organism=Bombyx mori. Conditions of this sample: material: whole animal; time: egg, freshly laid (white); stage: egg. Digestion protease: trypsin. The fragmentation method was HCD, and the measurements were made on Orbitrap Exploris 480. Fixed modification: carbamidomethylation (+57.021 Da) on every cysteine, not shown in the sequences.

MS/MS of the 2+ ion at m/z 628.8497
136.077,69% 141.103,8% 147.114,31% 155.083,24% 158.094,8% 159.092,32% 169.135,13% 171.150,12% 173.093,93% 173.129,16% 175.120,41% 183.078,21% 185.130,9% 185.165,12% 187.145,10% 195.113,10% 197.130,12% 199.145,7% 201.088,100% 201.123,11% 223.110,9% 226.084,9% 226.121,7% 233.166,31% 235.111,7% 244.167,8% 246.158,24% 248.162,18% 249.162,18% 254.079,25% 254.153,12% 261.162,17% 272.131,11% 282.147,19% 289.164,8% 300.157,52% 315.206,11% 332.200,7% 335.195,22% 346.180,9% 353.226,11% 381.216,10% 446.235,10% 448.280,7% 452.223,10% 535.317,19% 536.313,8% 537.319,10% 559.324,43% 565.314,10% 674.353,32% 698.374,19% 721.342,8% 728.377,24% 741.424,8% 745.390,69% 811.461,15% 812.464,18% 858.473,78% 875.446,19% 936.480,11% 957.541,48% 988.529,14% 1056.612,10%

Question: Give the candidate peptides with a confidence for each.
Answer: EAVVLADLAEAR
Reliability: very high

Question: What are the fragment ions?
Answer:
| m/z | ion |
|---|---|
| 175.120 | y1 |
| 246.158 | y2 |
| 446.235 | y4 |
| 559.324 | y5 |
| 674.353 | y6 |
| 745.390 | y7 |
| 858.473 | y8 |
| 957.541 | y9 |
| 1056.612 | y10 |
| 201.088 | b2 |
| 300.157 | b3 |
| 698.374 | b7 |
| 811.461 | b8 |
| 158.094 | y1-NH3 |
| 183.078 | b2-H2O |
| 282.147 | b3-H2O |
| 381.216 | b4-H2O |
| 173.093 | a2 |
| 171.150 | int VV-CO |
| 185.130 | int LA |
| 199.145 | int VV |

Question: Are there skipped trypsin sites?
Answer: None present.

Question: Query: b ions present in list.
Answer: b2, b3, b7 and b8.